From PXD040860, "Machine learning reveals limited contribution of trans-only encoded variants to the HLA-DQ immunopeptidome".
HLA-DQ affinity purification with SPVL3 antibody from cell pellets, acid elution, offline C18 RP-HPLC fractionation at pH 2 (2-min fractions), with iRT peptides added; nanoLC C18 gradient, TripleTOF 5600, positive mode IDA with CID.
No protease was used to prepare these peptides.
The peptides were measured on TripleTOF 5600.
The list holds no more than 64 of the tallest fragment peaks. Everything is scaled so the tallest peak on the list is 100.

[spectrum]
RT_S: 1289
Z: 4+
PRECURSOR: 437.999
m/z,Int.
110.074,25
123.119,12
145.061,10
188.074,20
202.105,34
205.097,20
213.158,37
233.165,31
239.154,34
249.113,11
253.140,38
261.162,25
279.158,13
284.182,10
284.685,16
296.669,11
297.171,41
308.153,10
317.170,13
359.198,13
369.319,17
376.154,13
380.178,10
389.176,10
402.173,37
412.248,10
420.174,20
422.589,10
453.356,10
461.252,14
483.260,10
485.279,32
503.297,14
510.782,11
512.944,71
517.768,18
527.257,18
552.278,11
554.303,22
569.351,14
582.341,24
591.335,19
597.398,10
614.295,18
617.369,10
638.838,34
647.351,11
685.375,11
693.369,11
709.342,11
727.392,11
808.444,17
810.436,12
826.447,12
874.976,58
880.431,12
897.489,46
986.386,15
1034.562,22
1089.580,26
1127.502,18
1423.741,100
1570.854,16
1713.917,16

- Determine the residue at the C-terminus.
  A (alanine).

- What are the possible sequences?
  VLLFIEHSVEVAHGKA
Posterior probability: 0.99

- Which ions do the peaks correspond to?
  110.074 [imm H] | 213.158 [b_2] | 483.260 [y_5] | 512.944 [y_14^3] | 517.768 [y_10^2] | 582.341 [y_6] | 638.838 [y_12^2] | 693.369 [y_7-H2O] | 810.436 [y_8] | 897.489 [y_9] | 1423.741 [y_13]

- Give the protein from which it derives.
  Lysosomal-associated transmembrane protein 5 (LAPTM5, Q13571), residues 33 to 48.

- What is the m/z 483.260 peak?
  The identity of the m/z 483.260 peak is y_5: the last 5 residues (AHGKA), charge 1+.

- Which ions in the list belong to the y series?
  y5, y6, y8, y9, y10, y12, y13 and y14.

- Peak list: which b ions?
  b2.